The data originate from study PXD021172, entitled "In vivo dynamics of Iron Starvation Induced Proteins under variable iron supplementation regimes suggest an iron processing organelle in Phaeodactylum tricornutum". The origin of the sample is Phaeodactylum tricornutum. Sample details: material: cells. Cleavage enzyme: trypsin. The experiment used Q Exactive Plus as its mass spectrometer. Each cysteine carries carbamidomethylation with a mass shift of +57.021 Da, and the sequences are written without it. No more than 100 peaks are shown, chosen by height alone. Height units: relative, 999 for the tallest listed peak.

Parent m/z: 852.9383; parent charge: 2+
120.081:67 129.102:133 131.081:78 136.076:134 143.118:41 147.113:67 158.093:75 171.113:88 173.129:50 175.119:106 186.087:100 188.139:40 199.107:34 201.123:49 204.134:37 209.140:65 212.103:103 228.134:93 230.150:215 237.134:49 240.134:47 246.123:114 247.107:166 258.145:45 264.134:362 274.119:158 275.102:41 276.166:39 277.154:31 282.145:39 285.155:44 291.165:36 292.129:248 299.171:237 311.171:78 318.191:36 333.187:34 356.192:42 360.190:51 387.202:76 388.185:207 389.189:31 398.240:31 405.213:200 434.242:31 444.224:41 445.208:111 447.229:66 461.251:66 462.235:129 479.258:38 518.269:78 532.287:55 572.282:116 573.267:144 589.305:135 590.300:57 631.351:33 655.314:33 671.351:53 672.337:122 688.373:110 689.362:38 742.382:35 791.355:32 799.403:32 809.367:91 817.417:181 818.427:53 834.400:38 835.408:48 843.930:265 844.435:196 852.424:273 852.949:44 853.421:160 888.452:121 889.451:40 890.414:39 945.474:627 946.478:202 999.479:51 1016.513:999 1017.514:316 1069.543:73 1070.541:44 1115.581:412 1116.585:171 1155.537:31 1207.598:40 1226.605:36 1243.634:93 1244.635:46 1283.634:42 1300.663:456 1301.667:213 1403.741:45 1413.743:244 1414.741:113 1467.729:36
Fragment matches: none
Top candidate: no reliable match
Measured neutral mass: 1703.862 Da